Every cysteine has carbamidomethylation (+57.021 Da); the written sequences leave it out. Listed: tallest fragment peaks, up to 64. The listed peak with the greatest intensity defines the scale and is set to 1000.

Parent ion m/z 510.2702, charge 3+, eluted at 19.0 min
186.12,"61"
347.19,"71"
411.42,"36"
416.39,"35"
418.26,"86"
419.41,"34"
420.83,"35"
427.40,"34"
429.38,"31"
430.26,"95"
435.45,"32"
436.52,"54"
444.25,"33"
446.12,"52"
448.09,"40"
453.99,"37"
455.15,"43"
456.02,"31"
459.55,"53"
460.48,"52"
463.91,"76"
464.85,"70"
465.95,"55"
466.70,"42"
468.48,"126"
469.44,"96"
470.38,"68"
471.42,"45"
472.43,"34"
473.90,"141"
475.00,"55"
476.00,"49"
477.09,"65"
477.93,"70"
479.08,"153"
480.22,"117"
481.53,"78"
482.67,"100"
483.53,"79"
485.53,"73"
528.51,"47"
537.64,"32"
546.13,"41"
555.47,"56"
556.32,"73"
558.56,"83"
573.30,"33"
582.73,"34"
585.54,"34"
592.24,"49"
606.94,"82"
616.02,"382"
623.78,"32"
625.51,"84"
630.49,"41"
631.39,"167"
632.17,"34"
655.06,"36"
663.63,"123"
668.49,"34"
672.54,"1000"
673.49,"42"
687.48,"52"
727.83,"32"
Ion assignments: 687.48 y6 | 558.56 y10^2 | 616.02 y11^2 +N[+0.9840] | 672.54 y12^2 +L | 186.12 b2 +GQ | 606.94 y11-18^2 | 663.63 y12-18^2
Assignment: GQLN[+0.9840]DGQKPVDKTK, 0.55 / GQLNDGQ[+0.9840]KPVDKTK, 0.30
The peaks do not settle the modification site.
Protein: Protein EMP47 (EMP47, P43555)
Position in protein: 157-170

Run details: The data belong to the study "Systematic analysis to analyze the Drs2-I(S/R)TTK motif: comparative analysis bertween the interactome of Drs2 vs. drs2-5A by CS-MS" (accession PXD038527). Sample: Saccharomyces cerevisiae. Recorded for this sample: material: cells; treatment: DSSO crosslinking 2.5 mM; extract: GFP-Trap pull-down. Digestion was done with trypsin. Run on LTQ Orbitrap Velos, fragmented with CID. Expect fragment mass errors of up to 0.5 m/z.